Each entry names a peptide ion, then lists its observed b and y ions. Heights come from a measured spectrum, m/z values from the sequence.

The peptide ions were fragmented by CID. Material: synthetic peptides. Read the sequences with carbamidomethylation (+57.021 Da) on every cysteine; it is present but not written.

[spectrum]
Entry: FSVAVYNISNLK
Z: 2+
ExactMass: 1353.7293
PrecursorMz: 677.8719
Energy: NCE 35
mz|rel_int|Annotation
235.108|2|b2
260.197|6|y2
334.176|4|b3
374.240|23|y3
405.213|15|b4
461.272|28|y4
475.769|9|y8²⁺
504.282|20|b5
560.822|17|y10²⁺
574.356|8|y5
604.338|2|y11²⁺
667.345|6|b6
688.399|22|y6
781.388|2|b7
851.462|100|y7
894.472|10|b8
950.531|34|y8
981.504|11|b9
1021.568|31|y9
1095.547|7|b10
1120.636|6|y10
1207.668|1|y11
1208.631|6|b11

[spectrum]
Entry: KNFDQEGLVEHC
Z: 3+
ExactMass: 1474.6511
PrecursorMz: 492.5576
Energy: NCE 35
mz|rel_int|Annotation
179.048|13|y1
272.613|24|y4²⁺
316.107|10|y2
317.153|5|b5²⁺
329.155|8|y5²⁺
357.666|13|y6²⁺
381.674|15|b6²⁺
390.214|4|b3
410.185|14|b7²⁺
422.187|5|y7²⁺
445.150|59|y3
466.727|76|b8²⁺
486.216|15|y8²⁺
505.241|5|b4
516.261|50|b9²⁺
543.730|2|y9²⁺
544.218|100|y4
580.783|11|b10²⁺
617.264|2|y10²⁺
633.299|10|b5
649.312|27|b11²⁺
657.302|14|y5
674.285|13|y11²⁺
714.324|19|y6
762.342|11|b6
819.363|16|b7
843.367|3|y7
932.447|15|b8

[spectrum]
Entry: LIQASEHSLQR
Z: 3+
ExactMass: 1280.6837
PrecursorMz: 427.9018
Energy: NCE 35
mz|rel_int|Annotation
227.175|12|b2
320.680|1|y5²⁺
355.234|3|b3
390.206|2|b7²⁺
464.236|17|y8²⁺
528.265|100|y9²⁺
584.807|4|y10²⁺

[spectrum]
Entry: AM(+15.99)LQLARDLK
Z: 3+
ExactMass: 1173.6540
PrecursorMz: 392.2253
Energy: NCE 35
mz|rel_int|Annotation
130.602|1|y2²⁺
147.113|3|y1
219.080|10|b2
260.197|60|y2
301.685|1|y5²⁺
332.164|8|b3
358.227|4|y6²⁺
375.224|5|y3
422.256|8|y7²⁺
458.239|100|b8²⁺
460.222|3|b4
478.798|85|y8²⁺
514.781|2|b9²⁺
552.316|20|y9²⁺
573.307|2|b5
602.362|2|y5
715.446|1|y6